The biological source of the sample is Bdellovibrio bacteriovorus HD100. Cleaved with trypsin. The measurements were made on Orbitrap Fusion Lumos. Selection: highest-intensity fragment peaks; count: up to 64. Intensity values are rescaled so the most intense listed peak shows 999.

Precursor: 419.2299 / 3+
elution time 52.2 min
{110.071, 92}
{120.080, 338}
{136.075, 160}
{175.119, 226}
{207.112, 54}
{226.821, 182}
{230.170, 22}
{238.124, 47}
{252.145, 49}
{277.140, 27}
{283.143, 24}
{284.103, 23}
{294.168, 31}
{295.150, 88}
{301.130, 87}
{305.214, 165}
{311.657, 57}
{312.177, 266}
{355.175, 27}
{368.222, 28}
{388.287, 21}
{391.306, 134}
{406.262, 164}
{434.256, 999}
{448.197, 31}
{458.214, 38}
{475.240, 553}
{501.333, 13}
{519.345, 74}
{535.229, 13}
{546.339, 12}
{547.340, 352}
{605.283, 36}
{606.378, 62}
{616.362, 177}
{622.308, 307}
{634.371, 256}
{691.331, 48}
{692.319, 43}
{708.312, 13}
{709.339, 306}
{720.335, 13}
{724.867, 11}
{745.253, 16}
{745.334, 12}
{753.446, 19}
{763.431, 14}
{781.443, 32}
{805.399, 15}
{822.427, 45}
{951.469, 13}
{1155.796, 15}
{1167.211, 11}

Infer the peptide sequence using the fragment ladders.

The uncharged mass of the precursor at m/z 419.2299 (3+) is 1254.668 Da.

y ions, from the C-terminus, starting at water plus a proton (19.018):
y1 175.119: +156.101 = R
y2 312.177: +137.058 = H
y3 475.240: +163.063 = Y
y4 622.308: +147.068 = F
y5 709.339: +87.031 = S
y6 822.427: +113.088 = L/I
What remains between the final y ion and the whole peptide (MH+)? 433.25 = E with the terminal +304.21

Here is the b series, read from the N-terminus and starting from a proton (1.007):
b1 434.256: +433.249 = E with the terminal +304.21
b2 547.340: +113.084 = L/I
b3 634.371: +87.031 = S
b4 781.443: +147.072 = F
Final b -> MH+ less water: 456.22 = a gap that this step does not resolve

The peptide [TMTpro]-ELSFYHR is the match, with a theoretical mass of 1254.668 Da. The ladders do not distinguish L from I.

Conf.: 99%
What each peak is: imm H 110.071, imm F 120.080, imm Y 136.075, y1 175.119, y3 2+ 238.124, y2-H2O 294.168, y2-NH3 295.150, int. YH 301.130, tag ion 305.214, y4 2+ 311.657, y2 312.177, y5 2+ 355.175, a1 406.262, b1 434.256, int. FYH 448.197, y3-NH3 458.214, y3 475.240, a2 519.345, int. SFYH 535.229, b2 547.340, y4-NH3 605.283, a3 606.378, b3-H2O 616.362, y4 622.308, b3 634.371, y5-H2O 691.331, y5-NH3 692.319, y5 709.339, a4 753.446, b4-H2O 763.431, b4 781.443, y6-NH3 805.399, y6 822.427